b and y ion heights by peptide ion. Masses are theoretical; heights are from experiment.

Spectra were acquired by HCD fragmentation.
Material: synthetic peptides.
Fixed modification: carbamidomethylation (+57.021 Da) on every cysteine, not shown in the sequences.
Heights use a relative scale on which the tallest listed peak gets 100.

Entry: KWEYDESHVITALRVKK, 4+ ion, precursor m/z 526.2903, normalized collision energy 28
147.113 / 45.45% = y1
275.208 / 4.55% = y2
315.182 / 11.36% = b2
388.924 / 36.38% = y10+++
408.277 / 13.64% = y7++
417.935 / 75.03% = y11+++
444.224 / 6.82% = b3
460.949 / 38.65% = y12+++
464.819 / 61.38% = y8++
499.291 / 6.82% = y13+++
514.353 / 77.30% = y9++
530.377 / 4.55% = y4
538.228 / 54.55% = b8++
553.646 / 25.00% = y14+++
576.962 / 4.55% = b14+++
582.882 / 22.72% = y10++
587.762 / 22.72% = b9++
596.660 / 15.91% = y15+++
609.984 / 4.55% = b15+++
626.398 / 15.91% = y11++
643.461 / 4.55% = y5
644.304 / 4.55% = b10++
652.683 / 47.72% = b16+++
658.686 / 100.00% = y16+++
690.920 / 11.36% = y12++
714.498 / 6.82% = y6
722.314 / 20.46% = b5
748.433 / 22.72% = y13++
815.546 / 15.91% = y7
829.965 / 50.00% = y14++
851.357 / 13.64% = b6
894.486 / 18.19% = y15++
914.473 / 6.82% = b15++
928.630 / 9.09% = y8
938.389 / 9.09% = b7
1027.699 / 2.27% = y9

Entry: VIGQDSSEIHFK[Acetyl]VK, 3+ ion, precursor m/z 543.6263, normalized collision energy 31
147.113 / 10.00% = y1
213.160 / 17.00% = b2
246.181 / 6.00% = y2
270.181 / 2.00% = b3
350.711 / 2.00% = y5++
407.253 / 1.00% = y6++
416.287 / 10.00% = y3
515.290 / 4.00% = y8++
558.806 / 17.00% = y9++
563.355 / 17.00% = y4
616.320 / 25.00% = y10++
680.349 / 5.00% = y11++
700.414 / 21.00% = y5
708.859 / 100.00% = y12++
765.402 / 17.00% = y13++
813.498 / 13.00% = y6
942.541 / 9.00% = y7
1029.573 / 13.00% = y8
1116.605 / 13.00% = y9
1231.632 / 21.00% = y10

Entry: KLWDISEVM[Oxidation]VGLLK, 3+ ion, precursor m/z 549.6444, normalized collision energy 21
147.113 / 16.00% = y1
242.186 / 4.00% = b2
260.197 / 12.00% = y2
265.189 / 3.00% = y5++
328.692 / 2.00% = b5++
338.707 / 18.01% = y6++
372.208 / 10.00% = b6++
373.281 / 6.00% = y3
388.241 / 47.00% = y7++
428.266 / 4.00% = b3
430.302 / 38.99% = y4
436.729 / 6.00% = b7++
452.762 / 7.00% = y8++
486.263 / 15.00% = b8++
496.278 / 27.00% = y9++
529.371 / 54.98% = y5
543.293 / 29.00% = b4
552.820 / 1.00% = y10++
559.781 / 30.00% = b9++
609.315 / 6.00% = b10++
610.334 / 2.00% = y11++
637.826 / 9.00% = b11++
656.377 / 50.98% = b5
676.406 / 100.00% = y6
694.368 / 8.00% = b12++
703.373 / 3.00% = y12++
743.409 / 18.01% = b6
750.910 / 4.00% = b13++
775.475 / 45.00% = y7
872.451 / 73.00% = b7
904.517 / 17.00% = y8
971.520 / 16.00% = b8
991.549 / 13.00% = y9
1118.555 / 7.00% = b9
1274.645 / 2.00% = b11

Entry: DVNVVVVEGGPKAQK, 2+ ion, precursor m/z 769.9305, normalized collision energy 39
147.113 / 4.00% = y1
215.103 / 40.99% = b2
275.171 / 2.00% = y2
329.146 / 100.00% = b3
346.208 / 8.00% = y3
428.214 / 41.99% = b4
457.259 / 2.00% = y9++
474.303 / 2.00% = y4
527.282 / 12.00% = b5
571.356 / 15.00% = y5
626.351 / 3.00% = b6
628.378 / 9.00% = y6
685.399 / 24.00% = y7
814.442 / 16.00% = y8
913.510 / 23.00% = y9
1012.579 / 30.00% = y10
1111.647 / 20.00% = y11
1210.715 / 2.00% = y12

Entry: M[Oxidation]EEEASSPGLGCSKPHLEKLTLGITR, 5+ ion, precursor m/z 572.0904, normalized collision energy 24
277.085 / 5.38% = b2
406.128 / 5.38% = b3
446.272 / 8.60% = y4
451.295 / 3.23% = y8++
459.945 / 2.15% = y12+++
531.654 / 2.15% = y14+++
535.170 / 8.60% = b4
559.356 / 3.23% = y5
572.358 / 27.95% = y10++
584.998 / 6.45% = y15+++
604.005 / 63.43% = y16+++
606.208 / 16.13% = b5
641.700 / 11.83% = y17+++
660.404 / 4.30% = y6
660.707 / 44.09% = y18+++
689.414 / 5.38% = y12++
693.058 / 100.00% = y19+++
693.240 / 7.53% = b6
722.068 / 6.45% = y20+++
751.079 / 3.23% = y21+++
773.488 / 3.23% = y7
774.758 / 2.15% = y22+++
780.272 / 6.45% = b7
796.978 / 2.15% = y14++
905.504 / 2.15% = y16++
934.346 / 5.38% = b9

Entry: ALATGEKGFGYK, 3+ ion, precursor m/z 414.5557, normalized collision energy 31
147.113 / 60.01% = y1
185.128 / 48.00% = b2
256.166 / 4.00% = b3
310.176 / 9.00% = y2
350.195 / 5.00% = y6++
357.213 / 1.00% = b4
367.198 / 13.00% = y3
443.227 / 38.99% = y8++
493.751 / 85.01% = y9++
514.266 / 8.00% = y4
529.269 / 100.00% = y10++
571.287 / 34.01% = y5
585.811 / 11.00% = y11++
699.382 / 20.00% = y6
828.425 / 6.00% = y7
885.446 / 34.01% = y8
986.494 / 8.00% = y9
1057.531 / 1.00% = y10

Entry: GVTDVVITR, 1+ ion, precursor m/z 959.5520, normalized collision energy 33
157.097 / 6.00% = b2
175.119 / 33.01% = y1
258.145 / 3.00% = b3
276.167 / 9.00% = y2
373.172 / 29.00% = b4
389.251 / 7.00% = y3
472.240 / 43.99% = b5
488.319 / 8.00% = y4
571.309 / 21.00% = b6
587.388 / 100.00% = y5
684.393 / 6.00% = b7
702.414 / 5.00% = y6
785.440 / 1.00% = b8
803.462 / 2.00% = y7

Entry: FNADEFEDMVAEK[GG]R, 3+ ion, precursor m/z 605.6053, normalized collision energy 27
175.119 / 7.00% = y1
209.132 / 1.00% = y2++
262.119 / 22.00% = b2
309.172 / 6.00% = y4++
333.156 / 4.00% = b3
358.706 / 6.00% = y5++
417.257 / 12.00% = y2
424.226 / 2.00% = y6++
448.183 / 3.00% = b4
481.740 / 2.00% = y7++
546.299 / 23.00% = y3
577.225 / 6.00% = b5
617.337 / 100.00% = y4
619.795 / 7.00% = y9++
684.317 / 3.00% = y10++
716.405 / 34.01% = y5
724.294 / 7.00% = b6
741.830 / 7.00% = y11++
777.349 / 24.00% = y12++
834.370 / 9.00% = y13++
847.445 / 10.00% = y6
853.336 / 2.00% = b7
962.472 / 15.00% = y7
968.363 / 27.00% = b8
1091.515 / 9.00% = y8
1099.404 / 12.00% = b9
1238.583 / 3.00% = y9